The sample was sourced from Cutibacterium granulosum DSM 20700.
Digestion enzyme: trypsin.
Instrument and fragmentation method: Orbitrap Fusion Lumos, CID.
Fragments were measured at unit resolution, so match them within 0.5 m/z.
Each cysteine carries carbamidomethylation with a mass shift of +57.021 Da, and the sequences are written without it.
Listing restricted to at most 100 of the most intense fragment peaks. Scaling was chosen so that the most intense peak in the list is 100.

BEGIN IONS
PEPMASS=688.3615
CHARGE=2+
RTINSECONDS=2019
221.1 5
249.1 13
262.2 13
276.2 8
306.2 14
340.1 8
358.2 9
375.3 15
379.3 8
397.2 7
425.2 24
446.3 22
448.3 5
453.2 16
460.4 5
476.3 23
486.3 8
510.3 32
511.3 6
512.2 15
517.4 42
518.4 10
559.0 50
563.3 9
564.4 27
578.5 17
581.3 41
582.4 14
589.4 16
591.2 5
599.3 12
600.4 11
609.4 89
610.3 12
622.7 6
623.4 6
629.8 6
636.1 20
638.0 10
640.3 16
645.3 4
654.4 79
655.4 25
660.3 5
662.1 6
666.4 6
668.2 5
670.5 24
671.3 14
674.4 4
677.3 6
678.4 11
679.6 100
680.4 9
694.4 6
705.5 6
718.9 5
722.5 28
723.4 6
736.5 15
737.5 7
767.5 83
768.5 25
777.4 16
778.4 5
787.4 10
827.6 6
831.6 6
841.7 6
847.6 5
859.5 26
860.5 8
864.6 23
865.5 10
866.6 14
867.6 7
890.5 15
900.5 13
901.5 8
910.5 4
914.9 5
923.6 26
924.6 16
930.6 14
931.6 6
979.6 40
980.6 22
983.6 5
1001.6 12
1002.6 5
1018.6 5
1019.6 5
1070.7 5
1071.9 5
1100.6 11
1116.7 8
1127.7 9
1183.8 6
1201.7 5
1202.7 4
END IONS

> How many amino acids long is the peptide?
13 residues long.

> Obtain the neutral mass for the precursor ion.
A neutral mass of 1374.708 Da follows from (m/z − 1.00728) × 2.

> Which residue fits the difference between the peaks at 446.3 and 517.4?
The gap is 71.1, which matches alanine (A), residue mass 71.0.

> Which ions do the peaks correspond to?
[(276.2, "y2 +TR"), (375.3, "y3 +V"), (446.3, "y4 +A"), (517.4, "y5 +A"), (654.4, "y6 +H"), (767.5, "y7 +I"), (866.6, "y8 +V"), (923.6, "y9 +G"), (1070.7, "y10 +F"), (1127.7, "y11 +G"), (564.4, "y11^2"), (249.1, "b2 +[-17.0265]-QH"), (306.2, "b3 +G"), (453.2, "b4 +F"), (510.3, "b5 +G"), (609.4, "b6 +V"), (722.5, "b7 +I"), (859.5, "b8 +H"), (930.6, "b9 +A"), (1001.6, "b10 +A"), (1100.6, "b11 +V"), (1201.7, "b12 +T"), (591.2, "b6-H2O"), (705.5, "b7-NH3"), (983.6, "b10-H2O"), (1183.8, "b12-H2O"), (221.1, "a2"), (425.2, "a4"), (694.4, "a7"), (679.6, "prec-H2O^2"), (511.3, "b5 M+1"), (518.4, "y5 M+1"), (610.3, "b6 M+1"), (655.4, "y6 M+1"), (723.4, "b7 M+1"), (768.5, "y7 M+1"), (860.5, "b8 M+1"), (867.6, "y8 M+1"), (924.6, "y9 M+1"), (931.6, "b9 M+1"), (1002.6, "b10 M+1"), (1202.7, "b12 M+1")]

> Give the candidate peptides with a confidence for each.
[-17.0265]-QHGFGVIHAAVTR [90%]

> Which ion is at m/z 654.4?
Ion: y6. m/z: 654.4. Corresponds to the last 6 residues (HAAVTR), charge 1+.

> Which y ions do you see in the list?
y2, y3, y4, y5, y6, y7, y8, y9, y10 and y11.

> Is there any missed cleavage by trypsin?
No, none.